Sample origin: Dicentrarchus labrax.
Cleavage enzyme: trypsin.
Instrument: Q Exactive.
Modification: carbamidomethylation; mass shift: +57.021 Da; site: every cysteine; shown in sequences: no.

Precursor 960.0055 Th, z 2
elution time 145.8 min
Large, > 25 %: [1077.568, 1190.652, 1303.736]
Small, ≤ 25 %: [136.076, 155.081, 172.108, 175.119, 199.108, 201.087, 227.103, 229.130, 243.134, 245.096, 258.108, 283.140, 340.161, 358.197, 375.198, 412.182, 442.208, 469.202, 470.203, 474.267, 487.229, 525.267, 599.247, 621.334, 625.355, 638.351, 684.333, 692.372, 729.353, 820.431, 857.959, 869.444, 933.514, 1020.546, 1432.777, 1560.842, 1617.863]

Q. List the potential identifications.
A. FGPGQELLGSLQAFVAER
Confidence: almost certain, 99%

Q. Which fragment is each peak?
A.
| m/z | ion |
|---|---|
| 1077.568 | y10 |
| 1190.652 | y11 |
| 1303.736 | y12 |
| 1432.777 | y13 |
| 283.140 | internal PGQ |
| 1020.546 | y9 |
| 375.198 | y3 |
| 820.431 | y7 |
| 933.514 | y8 |
| 412.182 | internal PGQE |
| 175.119 | y1 |
| 692.372 | y6 |
| 474.267 | y4 |
| 525.267 | internal PGQEL |
| 621.334 | y5 |
| 470.203 | b5-NH3 |
| 340.161 | internal GPGQ |
| 243.134 | internal EL |
| 857.959 | y16^2 |
| 155.081 | internal GP |
| 599.247 | b6-NH3 |
| 487.229 | b5 |
| 729.353 | b7 |
| 258.108 | internal QE |
| 638.351 | internal PGQELL |
| 1560.842 | y14 |
| 1617.863 | y15 |
| 201.087 | internal AE |

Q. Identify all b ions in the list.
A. b5 and b7.

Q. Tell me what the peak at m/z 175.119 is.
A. m/z 175.119 is labelled y1, which refers to the last residue (R), charge 1+.

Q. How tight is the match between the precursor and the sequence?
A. The mass error is +0.8 ppm, as the calculated m/z is 960.0047.

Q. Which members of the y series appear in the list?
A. y1, y3, y4, y5, y6, y7, y8, y9, y10, y11, y12, y13, y14, y15 and y16.